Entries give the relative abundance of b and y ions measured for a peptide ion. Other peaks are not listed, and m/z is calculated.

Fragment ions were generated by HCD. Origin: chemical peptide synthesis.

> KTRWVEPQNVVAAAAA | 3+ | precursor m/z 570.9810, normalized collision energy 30
-----
moz=161.092; height=0.34; annotation=y2
moz=232.129; height=0.03; annotation=y3
moz=513.280; height=0.02; annotation=b8²⁺
moz=619.836; height=0.60; annotation=b10²⁺
moz=669.370; height=0.45; annotation=b11²⁺
moz=671.399; height=0.03; annotation=b5
moz=704.888; height=0.81; annotation=b12²⁺
moz=740.407; height=1.00; annotation=b13²⁺
moz=741.397; height=0.16; annotation=y14²⁺
moz=775.926; height=0.66; annotation=b14²⁺
moz=800.441; height=0.09; annotation=b6
moz=811.444; height=0.09; annotation=b15²⁺
moz=1025.553; height=0.02; annotation=b8
-----

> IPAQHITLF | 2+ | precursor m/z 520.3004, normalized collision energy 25
-----
moz=166.086; height=0.75; annotation=y1
moz=211.144; height=0.07; annotation=b2
moz=279.170; height=0.50; annotation=y2
moz=330.695; height=0.06; annotation=b6²⁺
moz=380.218; height=0.10; annotation=y3
moz=381.219; height=0.53; annotation=b7²⁺
moz=437.761; height=0.27; annotation=b8²⁺
moz=463.758; height=1.00; annotation=y8²⁺
moz=547.299; height=0.17; annotation=b5
moz=660.383; height=0.27; annotation=b6
moz=761.430; height=0.63; annotation=b7
moz=829.457; height=0.19; annotation=y7
moz=874.515; height=0.25; annotation=b8
moz=926.509; height=0.38; annotation=y8
-----

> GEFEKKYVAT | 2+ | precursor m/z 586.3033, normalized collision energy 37
-----
moz=120.066; height=0.88; annotation=y1
moz=187.071; height=1.00; annotation=b2
moz=191.103; height=0.62; annotation=y2
moz=334.140; height=0.36; annotation=b3
moz=419.737; height=0.36; annotation=y7²⁺
moz=463.182; height=0.21; annotation=b4
moz=491.256; height=0.06; annotation=b8²⁺
moz=493.271; height=0.16; annotation=y8²⁺
moz=557.793; height=0.05; annotation=y9²⁺
moz=581.329; height=0.18; annotation=y5
moz=709.424; height=0.23; annotation=y6
moz=838.467; height=0.19; annotation=y7
moz=882.436; height=0.47; annotation=b7
moz=981.504; height=0.21; annotation=b8
moz=985.535; height=0.05; annotation=y8
-----

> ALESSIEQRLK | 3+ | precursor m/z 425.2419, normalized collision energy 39
-----
moz=147.113; height=0.09; annotation=y1
moz=185.128; height=0.18; annotation=b2
moz=260.197; height=0.05; annotation=y2
moz=337.203; height=0.03; annotation=y5²⁺
moz=393.745; height=0.07; annotation=y6²⁺
moz=416.298; height=0.08; annotation=y3
moz=437.261; height=0.07; annotation=y7²⁺
moz=480.777; height=0.07; annotation=y8²⁺
moz=544.357; height=0.62; annotation=y4
moz=545.299; height=0.12; annotation=y9²⁺
moz=673.399; height=1.00; annotation=y5
moz=786.483; height=0.27; annotation=y6
moz=873.515; height=0.25; annotation=y7
moz=960.547; height=0.18; annotation=y8
moz=1089.590; height=0.02; annotation=y9
-----

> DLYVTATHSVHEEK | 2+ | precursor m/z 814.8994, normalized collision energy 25
-----
moz=229.118; height=0.25; annotation=b2
moz=276.155; height=0.25; annotation=y2
moz=392.182; height=0.75; annotation=b3
moz=405.198; height=0.15; annotation=y3
moz=491.250; height=0.25; annotation=b4
moz=542.257; height=0.25; annotation=y4
moz=569.778; height=0.30; annotation=y10²⁺
moz=592.298; height=0.15; annotation=b5
moz=619.312; height=0.45; annotation=y11²⁺
moz=641.325; height=0.05; annotation=y5
moz=663.335; height=0.05; annotation=b6
moz=677.325; height=0.15; annotation=b12²⁺
moz=700.844; height=0.75; annotation=y12²⁺
moz=728.357; height=0.30; annotation=y6
moz=741.847; height=0.45; annotation=b13²⁺
moz=757.386; height=0.25; annotation=y13²⁺
moz=764.383; height=0.10; annotation=b7
moz=865.416; height=0.30; annotation=y7
moz=901.441; height=0.10; annotation=b8
moz=966.464; height=0.45; annotation=y8
moz=988.473; height=0.05; annotation=b9
moz=1037.501; height=0.40; annotation=y9
moz=1087.542; height=0.15; annotation=b10
moz=1138.549; height=1.00; annotation=y10
moz=1224.601; height=0.15; annotation=b11
moz=1237.617; height=0.30; annotation=y11
moz=1353.643; height=0.20; annotation=b12
moz=1400.680; height=0.10; annotation=y12
-----

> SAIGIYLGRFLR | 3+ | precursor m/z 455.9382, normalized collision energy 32
-----
moz=159.076; height=0.08; annotation=b2
moz=175.119; height=0.08; annotation=y1
moz=381.243; height=0.01; annotation=y6²⁺
moz=435.271; height=0.01; annotation=y3
moz=462.774; height=0.10; annotation=y7²⁺
moz=519.316; height=0.09; annotation=y8²⁺
moz=547.827; height=1.00; annotation=y9²⁺
moz=604.369; height=0.52; annotation=y10²⁺
moz=639.888; height=0.05; annotation=y11²⁺
moz=648.394; height=0.01; annotation=y5
-----

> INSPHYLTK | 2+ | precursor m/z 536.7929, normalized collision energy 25
-----
moz=147.113; height=0.14; annotation=y1
moz=228.134; height=0.72; annotation=b2
moz=248.160; height=0.14; annotation=y2
moz=315.166; height=0.34; annotation=b3
moz=331.187; height=0.06; annotation=y5²⁺
moz=361.245; height=0.08; annotation=y3
moz=379.713; height=0.11; annotation=y6²⁺
moz=423.229; height=0.34; annotation=y7²⁺
moz=480.251; height=0.59; annotation=y8²⁺
moz=524.308; height=0.15; annotation=y4
moz=549.278; height=0.07; annotation=b5
moz=661.367; height=0.13; annotation=y5
moz=712.341; height=0.07; annotation=b6
moz=758.420; height=0.79; annotation=y6
moz=825.425; height=0.10; annotation=b7
moz=845.452; height=1.00; annotation=y7
moz=926.473; height=0.10; annotation=b8
moz=959.495; height=0.43; annotation=y8
-----

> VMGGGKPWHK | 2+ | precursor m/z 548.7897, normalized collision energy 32
-----
moz=147.113; height=0.11; annotation=y1
moz=231.116; height=0.17; annotation=b2
moz=284.172; height=0.10; annotation=y2
moz=288.138; height=0.03; annotation=b3
moz=402.181; height=0.02; annotation=b5
moz=405.224; height=0.05; annotation=y7²⁺
moz=433.735; height=0.36; annotation=y8²⁺
moz=475.737; height=0.02; annotation=b9²⁺
moz=499.255; height=0.58; annotation=y9²⁺
moz=530.276; height=0.03; annotation=b6
moz=567.304; height=0.32; annotation=y4
moz=752.420; height=0.04; annotation=y6
moz=809.442; height=0.06; annotation=y7
moz=813.408; height=0.02; annotation=b8
moz=866.463; height=1.00; annotation=y8
moz=950.466; height=0.05; annotation=b9
moz=997.504; height=0.13; annotation=y9
-----

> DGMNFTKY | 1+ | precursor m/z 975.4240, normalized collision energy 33
-----
moz=173.056; height=0.06; annotation=b2
moz=304.096; height=0.64; annotation=b3
moz=310.176; height=1.00; annotation=y2
moz=411.224; height=0.58; annotation=y3
moz=418.139; height=1.00; annotation=b4
moz=558.292; height=0.28; annotation=y4
moz=565.208; height=0.87; annotation=b5
moz=666.255; height=0.31; annotation=b6
moz=672.335; height=0.20; annotation=y5
moz=794.350; height=0.04; annotation=b7
moz=803.376; height=0.06; annotation=y6
moz=860.397; height=0.22; annotation=y7
-----

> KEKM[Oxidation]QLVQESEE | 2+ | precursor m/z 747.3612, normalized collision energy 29
-----
moz=148.060; height=0.36; annotation=y1
moz=258.145; height=0.12; annotation=b2
moz=277.103; height=0.30; annotation=y2
moz=364.135; height=0.36; annotation=y3
moz=386.240; height=0.19; annotation=b3
moz=493.178; height=0.30; annotation=y4
moz=501.276; height=0.18; annotation=b8²⁺
moz=533.275; height=0.08; annotation=b4
moz=565.797; height=0.52; annotation=b9²⁺
moz=609.313; height=0.50; annotation=b10²⁺
moz=621.236; height=0.51; annotation=y5
moz=661.334; height=0.14; annotation=b5
moz=673.835; height=0.73; annotation=b11²⁺
moz=720.305; height=0.12; annotation=y6
moz=774.418; height=0.42; annotation=b6
moz=833.389; height=0.07; annotation=y7
moz=873.486; height=1.00; annotation=b7
moz=1001.545; height=0.42; annotation=b8
moz=1130.587; height=0.33; annotation=b9
moz=1217.620; height=0.13; annotation=b10
moz=1236.578; height=0.07; annotation=y10
-----

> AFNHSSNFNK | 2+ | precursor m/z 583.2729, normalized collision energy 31
-----
moz=147.113; height=0.51; annotation=y1
moz=219.113; height=0.39; annotation=b2
moz=261.156; height=0.53; annotation=y2
moz=333.156; height=0.10; annotation=b3
moz=379.664; height=0.03; annotation=b7²⁺
moz=408.224; height=0.10; annotation=y3
moz=417.199; height=0.48; annotation=y7²⁺
moz=453.199; height=0.06; annotation=b8²⁺
moz=470.215; height=0.29; annotation=b4
moz=474.220; height=0.77; annotation=y8²⁺
moz=510.220; height=0.03; annotation=b9²⁺
moz=547.754; height=0.32; annotation=y9²⁺
moz=557.247; height=0.35; annotation=b5
moz=609.299; height=0.33; annotation=y5
moz=644.279; height=0.11; annotation=b6
moz=696.331; height=1.00; annotation=y6
moz=758.322; height=0.48; annotation=b7
moz=833.390; height=0.63; annotation=y7
moz=905.390; height=0.48; annotation=b8
moz=947.433; height=0.45; annotation=y8
moz=1019.433; height=0.24; annotation=b9
-----

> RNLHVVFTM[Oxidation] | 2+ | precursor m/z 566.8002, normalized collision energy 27
-----
moz=166.053; height=0.67; annotation=y1
moz=261.151; height=0.11; annotation=b4²⁺
moz=267.101; height=1.00; annotation=y2
moz=271.151; height=0.02; annotation=b2
moz=310.685; height=0.38; annotation=b5²⁺
moz=360.219; height=0.56; annotation=b6²⁺
moz=384.235; height=0.08; annotation=b3
moz=414.169; height=0.58; annotation=y3
moz=433.753; height=0.42; annotation=b7²⁺
moz=484.277; height=0.24; annotation=b8²⁺
moz=513.238; height=0.18; annotation=y4
moz=521.294; height=0.35; annotation=b4
moz=612.306; height=0.05; annotation=y5
moz=620.363; height=0.58; annotation=b5
moz=719.431; height=0.95; annotation=b6
moz=749.365; height=0.04; annotation=y6
moz=866.500; height=0.56; annotation=b7
moz=967.547; height=0.14; annotation=b8
-----

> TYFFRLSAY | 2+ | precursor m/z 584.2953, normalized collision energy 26
-----
moz=182.081; height=0.18; annotation=y1
moz=253.118; height=0.10; annotation=y2
moz=265.118; height=0.39; annotation=b2
moz=412.187; height=0.05; annotation=b3
moz=452.240; height=0.04; annotation=y7²⁺
moz=453.234; height=0.02; annotation=y4
moz=493.758; height=0.02; annotation=b8²⁺
moz=533.771; height=0.04; annotation=y8²⁺
moz=609.336; height=0.06; annotation=y5
moz=715.356; height=0.03; annotation=b5
moz=756.404; height=0.23; annotation=y6
moz=828.440; height=0.03; annotation=b6
moz=903.472; height=1.00; annotation=y7
moz=915.472; height=0.12; annotation=b7
moz=986.509; height=0.16; annotation=b8
moz=1066.536; height=0.03; annotation=y8
-----

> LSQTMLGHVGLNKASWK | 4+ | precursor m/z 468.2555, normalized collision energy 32
-----
moz=147.113; height=0.50; annotation=y1
moz=201.123; height=0.54; annotation=b2
moz=310.182; height=0.07; annotation=y5²⁺
moz=329.182; height=0.03; annotation=b3
moz=333.192; height=0.34; annotation=y2
moz=367.203; height=0.09; annotation=y6²⁺
moz=380.549; height=0.10; annotation=y10³⁺
moz=399.556; height=0.09; annotation=y11³⁺
moz=420.224; height=0.48; annotation=y3
moz=423.745; height=0.03; annotation=y7²⁺
moz=430.230; height=0.04; annotation=b4
moz=437.251; height=0.15; annotation=y12³⁺
moz=452.256; height=0.20; annotation=y8²⁺
moz=480.931; height=0.10; annotation=y13³⁺
moz=491.261; height=0.50; annotation=y4
moz=501.790; height=0.26; annotation=y9²⁺
moz=514.613; height=0.06; annotation=y14³⁺
moz=570.320; height=0.41; annotation=y10²⁺
moz=575.303; height=0.10; annotation=b16³⁺
moz=598.830; height=1.00; annotation=y11²⁺
moz=619.356; height=0.16; annotation=y5
moz=655.372; height=0.86; annotation=y12²⁺
moz=690.377; height=0.02; annotation=b13²⁺
moz=720.893; height=0.46; annotation=y13²⁺
moz=733.399; height=0.21; annotation=y6
moz=771.417; height=0.83; annotation=y14²⁺
moz=846.483; height=0.09; annotation=y7
moz=903.505; height=0.68; annotation=y8
moz=1002.573; height=0.33; annotation=y9
moz=1024.524; height=0.01; annotation=b10
moz=1139.632; height=0.04; annotation=y10
moz=1196.653; height=0.07; annotation=y11
moz=1309.738; height=0.02; annotation=y12
-----